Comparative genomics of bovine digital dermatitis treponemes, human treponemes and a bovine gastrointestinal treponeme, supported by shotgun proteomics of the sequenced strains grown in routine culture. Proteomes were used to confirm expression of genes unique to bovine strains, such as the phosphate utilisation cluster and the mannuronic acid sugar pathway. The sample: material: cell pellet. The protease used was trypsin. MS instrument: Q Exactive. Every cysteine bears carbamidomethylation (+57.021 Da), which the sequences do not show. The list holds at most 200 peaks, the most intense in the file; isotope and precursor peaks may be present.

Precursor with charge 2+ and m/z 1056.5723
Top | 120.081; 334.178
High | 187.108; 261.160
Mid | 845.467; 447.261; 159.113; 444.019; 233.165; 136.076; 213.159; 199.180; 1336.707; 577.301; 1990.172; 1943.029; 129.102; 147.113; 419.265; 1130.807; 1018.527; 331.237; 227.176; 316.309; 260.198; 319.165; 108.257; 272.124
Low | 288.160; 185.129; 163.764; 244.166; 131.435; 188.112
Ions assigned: 120.081: Imm-F | 129.102: y1-H2O | 136.076: Imm-Y | 147.113: y1 | 159.113: a2 | 185.129: AI internal | 187.108: b2 | 188.112: b2 iso1 | 199.180: LI-CO internal | 227.176: LI internal | 233.165: FL-CO internal | 260.198: y2 | 261.160: FL internal | 272.124: EAA internal | 331.237: y3 | 334.178: b3 | 419.265: a4 | 447.261: b4 | 845.467: y9 | 1336.707: y13
Assignment: SVFLIDTYNTLGSGIEAAIK (prob. 90%)
Calculated monoisotopic mass: 2111.1150 Da | Backbone bonds with an ion: 8 of 19 | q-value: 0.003 | Order taken from the database: S1-V2, I5-T7, Y8-L11, G12-A17